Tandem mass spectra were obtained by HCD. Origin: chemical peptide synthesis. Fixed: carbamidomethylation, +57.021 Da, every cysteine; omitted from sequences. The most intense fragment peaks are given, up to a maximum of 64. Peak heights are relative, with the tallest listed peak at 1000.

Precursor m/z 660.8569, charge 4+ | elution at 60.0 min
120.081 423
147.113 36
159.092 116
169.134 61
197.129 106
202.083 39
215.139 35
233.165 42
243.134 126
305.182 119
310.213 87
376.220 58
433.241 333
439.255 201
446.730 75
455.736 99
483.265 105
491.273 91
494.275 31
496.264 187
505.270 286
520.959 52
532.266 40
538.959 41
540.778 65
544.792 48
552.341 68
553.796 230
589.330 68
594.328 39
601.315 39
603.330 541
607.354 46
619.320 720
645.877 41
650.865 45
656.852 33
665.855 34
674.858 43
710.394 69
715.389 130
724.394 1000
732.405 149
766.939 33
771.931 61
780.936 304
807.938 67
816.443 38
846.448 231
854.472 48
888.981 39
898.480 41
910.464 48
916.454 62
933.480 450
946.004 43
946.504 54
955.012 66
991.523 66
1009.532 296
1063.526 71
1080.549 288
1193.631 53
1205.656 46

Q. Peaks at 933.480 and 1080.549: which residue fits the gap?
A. For a gap of 147.069, the match is phenylalanine (F), with residue mass 147.068.

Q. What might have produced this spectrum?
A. KLDHISESVPVLELFSNIWGAGTK
Est. probability: 0.99

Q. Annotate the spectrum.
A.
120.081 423 F immonium
147.113 36 y1
159.092 116 W immonium
169.134 61 VP-CO internal
197.129 106 VP internal
202.083 39 SN internal
215.139 35 LE-CO internal
233.165 42 ?
243.134 126 LE internal
305.182 119 y3
310.213 87 PVL internal
376.220 58 y4
433.241 333 y5
439.255 201 PVLE internal
446.730 75 b8-H2O^2
455.736 99 b8^2
483.265 105 b13^3
491.273 91 ?
494.275 31 b4
496.264 187 b9-H2O^2
505.270 286 b9^2
520.959 52 b14^3
532.266 40 y10-NH3^2
538.959 41 ?
540.778 65 y10^2
544.792 48 b10-H2O^2
552.341 68 PVLEL internal
553.796 230 b10^2
589.330 68 ?
594.328 39 b11-H2O^2
601.315 39 y6-H2O
603.330 541 b11^2
607.354 46 b5
619.320 720 y6
645.877 41 ?
650.865 45 b12-H2O^2
656.852 33 ?
665.855 34 ?
674.858 43 ?
710.394 69 ?
715.389 130 ?
724.394 1000 b13^2
732.405 149 y7
766.939 33 ?
771.931 61 b14-H2O^2
780.936 304 b14^2
807.938 67 y15-NH3^2
816.443 38 y15^2
846.448 231 y8
854.472 48 b15^2
888.981 39 b16-H2O^2
898.480 41 ?
910.464 48 b8
916.454 62 y9-NH3
933.480 450 y9
946.004 43 b17-H2O^2
946.504 54 b17-H2O^2 isotope
955.012 66 b17^2
991.523 66 b9-H2O
1009.532 296 b9
1063.526 71 y10-NH3
1080.549 288 y10
1193.631 53 y11
1205.656 46 b11

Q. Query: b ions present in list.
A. b4, b5, b8, b9, b10, b11, b13, b14, b15 and b17.

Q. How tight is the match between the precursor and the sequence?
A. The calculated value is m/z 660.8563, and the resulting error is +1.0 ppm.

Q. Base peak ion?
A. What appears at m/z 724.394 is b13^2, namely the first 13 residues (KLDHISESVPVLE), charge 2+.